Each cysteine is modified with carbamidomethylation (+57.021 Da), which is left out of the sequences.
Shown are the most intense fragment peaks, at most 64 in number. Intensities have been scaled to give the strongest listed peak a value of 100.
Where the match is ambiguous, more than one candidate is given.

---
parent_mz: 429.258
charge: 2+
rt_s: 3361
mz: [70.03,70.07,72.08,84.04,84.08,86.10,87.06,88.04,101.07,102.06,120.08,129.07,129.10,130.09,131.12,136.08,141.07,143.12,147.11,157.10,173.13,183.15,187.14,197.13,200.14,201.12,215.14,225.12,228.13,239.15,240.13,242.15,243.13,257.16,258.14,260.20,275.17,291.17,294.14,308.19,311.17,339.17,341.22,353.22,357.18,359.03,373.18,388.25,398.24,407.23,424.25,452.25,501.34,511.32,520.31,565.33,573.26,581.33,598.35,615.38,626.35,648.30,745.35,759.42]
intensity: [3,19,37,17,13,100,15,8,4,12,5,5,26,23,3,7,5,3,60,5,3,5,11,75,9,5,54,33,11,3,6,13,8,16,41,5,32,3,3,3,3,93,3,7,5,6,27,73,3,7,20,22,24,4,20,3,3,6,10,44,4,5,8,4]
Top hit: ELNLLQK
How sure: 99%
Modified residues: none; Chemical formula: C38H68N10O12; Matched intensity: 69%; Bonds covered: 5 of 6; Protein: serine--tRNA ligase (CNAG_01435, J9VKD0); Location: 55-61; Taxon: Cryptococcus neoformans; Observed mass: 856.501 Da
Assignments: y1 at 147.11, y2 at 275.17, y3 at 388.25, y4 at 501.34, y5 at 615.38, y5++ at 308.19, b2 at 243.13, b3 at 357.18, y1-H2O at 129.10, y1-NH3 at 130.09, y2-H2O at 257.16, y2-NH3 at 258.14, y5-NH3 at 598.35, b2-H2O at 225.12, b3-H2O at 339.17, b4-H2O at 452.25, b5-H2O at 565.33, a1 at 102.06, a2 at 215.14, internal-LN-CO at 200.14, internal-LN at 228.13, internal-LQ at 242.15, internal-LNL at 341.22, imm E-H2O at 84.04, imm K-NH3 at 84.08, imm L/I at 86.10, imm N at 87.06, imm Q at 101.07

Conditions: The sample originates from Cryptococcus neoformans VNI. The sample: strain: clinical isolate 2807 (VNI); material: cytoplasmic protein extract of yeast cells; medium: minimal medium. Protein cleavage by trypsin. Mass spectrometer used: Q Exactive HF.